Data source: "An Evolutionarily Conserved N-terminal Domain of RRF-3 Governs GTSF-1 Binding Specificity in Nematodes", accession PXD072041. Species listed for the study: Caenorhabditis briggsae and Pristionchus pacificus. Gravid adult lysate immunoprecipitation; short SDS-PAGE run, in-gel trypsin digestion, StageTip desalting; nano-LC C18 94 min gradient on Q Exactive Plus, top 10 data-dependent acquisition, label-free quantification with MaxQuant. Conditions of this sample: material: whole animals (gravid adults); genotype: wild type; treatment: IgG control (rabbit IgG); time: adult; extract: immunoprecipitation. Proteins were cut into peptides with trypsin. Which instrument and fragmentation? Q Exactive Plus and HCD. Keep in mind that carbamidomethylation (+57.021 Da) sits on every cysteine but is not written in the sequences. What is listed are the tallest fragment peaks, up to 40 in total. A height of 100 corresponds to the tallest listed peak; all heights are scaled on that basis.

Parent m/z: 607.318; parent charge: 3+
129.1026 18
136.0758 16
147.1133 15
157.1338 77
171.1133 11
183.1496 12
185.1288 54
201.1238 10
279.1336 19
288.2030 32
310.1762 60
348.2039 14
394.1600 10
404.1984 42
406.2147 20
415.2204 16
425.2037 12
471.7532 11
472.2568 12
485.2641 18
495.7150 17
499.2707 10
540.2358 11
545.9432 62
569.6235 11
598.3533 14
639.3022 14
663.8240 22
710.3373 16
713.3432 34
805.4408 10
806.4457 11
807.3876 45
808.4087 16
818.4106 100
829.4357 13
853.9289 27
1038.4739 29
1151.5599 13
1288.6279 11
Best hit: IAPLHHLGSSPAVDDYK, secure, 99%
Calculated mass: 1818.9264 Da
Protein match: Uncharacterized protein (WBGene00098367, A0A2A6C6W1)
Protein positions: 1652-1668
Taxon: Pristionchus pacificus
Measured neutral mass: 1818.932 Da
Residues whose order the peaks leave open: P3-L4, G8-S10
Assignments:
818.4106 → y15 2+
157.1338 → a2
545.9432 → y15 3+
310.1762 → y2
185.1288 → b2
807.3876 → y7
404.1984 → y7 2+
713.3432 → y13 2+
1038.4739 → y10
853.9289 → y16 2+
485.2641 → internal-PLHH
129.1026 → y1-H2O
136.0758 → immonium Y
710.3373 → y6
147.1133 → y1
348.2039 → internal-PLH
639.3022 → y5
1151.5599 → y11
425.2037 → y3
1288.6279 → y12
171.1133 → internal-LG
540.2358 → y4
569.6235 → y16 3+